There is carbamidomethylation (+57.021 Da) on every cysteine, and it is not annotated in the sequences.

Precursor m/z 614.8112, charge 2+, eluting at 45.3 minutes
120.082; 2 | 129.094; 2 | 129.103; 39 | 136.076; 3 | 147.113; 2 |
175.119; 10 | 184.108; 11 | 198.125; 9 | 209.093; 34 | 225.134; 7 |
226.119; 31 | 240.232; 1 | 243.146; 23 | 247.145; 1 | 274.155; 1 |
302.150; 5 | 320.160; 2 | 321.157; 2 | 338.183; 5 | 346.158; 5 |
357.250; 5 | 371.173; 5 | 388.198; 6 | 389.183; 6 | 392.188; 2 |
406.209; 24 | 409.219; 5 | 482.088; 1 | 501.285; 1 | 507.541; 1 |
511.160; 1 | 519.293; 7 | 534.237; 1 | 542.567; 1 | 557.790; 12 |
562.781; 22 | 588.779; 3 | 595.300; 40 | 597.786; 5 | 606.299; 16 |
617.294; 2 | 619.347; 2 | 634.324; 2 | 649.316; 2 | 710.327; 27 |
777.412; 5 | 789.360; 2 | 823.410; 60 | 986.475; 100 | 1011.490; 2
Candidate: NKYLDWAYR, probability 99%
Modifications: none
Formula: C58H81N15O15
Error: +3.4 ppm
Share of listed intensity explained: 69%
Bonds covered: 8 of 8
Taxon: Homo sapiens
Order not shown by the fragments: none
What each peak is: 136.08 -> imm. Y | 175.12 -> y1 | 225.13 -> b2-H2O | 226.12 -> b2-NH3 | 243.15 -> b2 | 321.16 -> y2-NH3 | 338.18 -> y2 | 388.20 -> b3-H2O | 389.18 -> b3-NH3 | 406.21 -> b3 | 409.22 -> y3 | 501.29 -> b4-H2O | 519.29 -> b4 | 557.79 -> y8(2+) | 595.30 -> y4 | 606.30 -> precursor-NH3(2+) | 617.29 -> b5-NH3 | 634.32 -> b5 | 710.33 -> y5 | 823.41 -> y6 | 986.48 -> y7

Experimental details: The biological source of the sample is Homo sapiens. Proteolysis was carried out with trypsin. Method used for fragmentation: HCD.